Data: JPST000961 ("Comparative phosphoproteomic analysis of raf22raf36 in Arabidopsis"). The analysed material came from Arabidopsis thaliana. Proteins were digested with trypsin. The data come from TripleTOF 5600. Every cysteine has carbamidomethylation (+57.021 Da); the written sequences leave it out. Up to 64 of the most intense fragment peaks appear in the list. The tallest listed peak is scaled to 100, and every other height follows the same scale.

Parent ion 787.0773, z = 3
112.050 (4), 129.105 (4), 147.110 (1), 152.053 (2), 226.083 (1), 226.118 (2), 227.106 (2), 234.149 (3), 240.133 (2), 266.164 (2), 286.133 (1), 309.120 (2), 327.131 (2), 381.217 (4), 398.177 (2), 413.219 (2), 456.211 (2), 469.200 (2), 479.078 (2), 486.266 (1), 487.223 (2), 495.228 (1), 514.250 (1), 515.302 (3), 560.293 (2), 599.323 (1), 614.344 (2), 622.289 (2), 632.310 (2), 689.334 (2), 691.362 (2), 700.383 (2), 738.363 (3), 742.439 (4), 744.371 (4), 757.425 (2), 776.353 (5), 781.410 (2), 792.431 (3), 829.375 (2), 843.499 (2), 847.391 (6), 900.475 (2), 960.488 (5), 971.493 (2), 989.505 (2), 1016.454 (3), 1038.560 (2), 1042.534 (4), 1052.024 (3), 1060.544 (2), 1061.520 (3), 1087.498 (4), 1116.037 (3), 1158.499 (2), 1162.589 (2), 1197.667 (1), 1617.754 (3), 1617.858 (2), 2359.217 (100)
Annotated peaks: y1 (147.110) | y3 (413.219) | y4 (560.293) | b10^2 (599.323) | b5 (614.344) | y11^2 (632.310) | y5 (689.334) | b12-H2O^2 (691.362) | b12^2 (700.383) | b6 (742.439) | y19^3 (744.371) | y6 (776.353) | precursor-NH3^3 (781.410) | b14^2 (792.431) | y7-H2O (829.375) | y7 (847.391) | b16^2 (900.475) | y8 (960.488) | y18^2 (1052.024) | y9 (1061.520) | y10 (1162.589) | b10 (1197.667) | y14 (1617.754) | precursor (2359.217)
Top candidate: KKEEVKPQETTTLASEFEHK
Probability correct: 0.99
PTMs: none
Error: +1.4 ppm
Share of listed intensity explained: 68%
Observed mass: 2358.210 Da